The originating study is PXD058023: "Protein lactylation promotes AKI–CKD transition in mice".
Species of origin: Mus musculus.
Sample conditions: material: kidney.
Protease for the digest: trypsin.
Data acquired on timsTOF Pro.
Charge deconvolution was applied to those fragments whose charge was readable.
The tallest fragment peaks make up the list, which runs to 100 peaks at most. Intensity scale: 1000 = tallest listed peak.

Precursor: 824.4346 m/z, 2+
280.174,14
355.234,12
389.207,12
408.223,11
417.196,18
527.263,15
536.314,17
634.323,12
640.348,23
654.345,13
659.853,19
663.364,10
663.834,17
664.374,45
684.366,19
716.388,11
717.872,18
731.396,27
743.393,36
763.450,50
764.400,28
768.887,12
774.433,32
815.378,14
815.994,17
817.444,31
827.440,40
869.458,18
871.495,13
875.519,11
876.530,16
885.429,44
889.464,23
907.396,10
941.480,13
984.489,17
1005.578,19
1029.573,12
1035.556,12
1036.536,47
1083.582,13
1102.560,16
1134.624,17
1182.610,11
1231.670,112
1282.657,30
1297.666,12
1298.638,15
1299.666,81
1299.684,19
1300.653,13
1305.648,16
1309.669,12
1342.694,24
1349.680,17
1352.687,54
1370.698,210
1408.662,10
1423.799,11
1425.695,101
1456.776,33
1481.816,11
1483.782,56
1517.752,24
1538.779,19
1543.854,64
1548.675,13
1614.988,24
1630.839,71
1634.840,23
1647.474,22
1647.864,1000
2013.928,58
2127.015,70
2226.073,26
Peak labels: 417.196 (b4) | 536.314 (y3) | 659.853 (y10++) | 663.834 (b11++) | 664.374 (y4) | 763.450 (y5) | 876.530 (y6) | 885.429 (b8) | 984.489 (b9) | 1005.578 (y7) | 1134.624 (y8) | 1231.670 (y9) | 1309.669 (b11-NH3) | 1517.752 (y12-NH3) | 1647.864 (prec)
Possible sequences: {"ITDSPEEIVQK(hib)FR": "35%", "something else": "65%"}
Observed mass: 1646.855 Da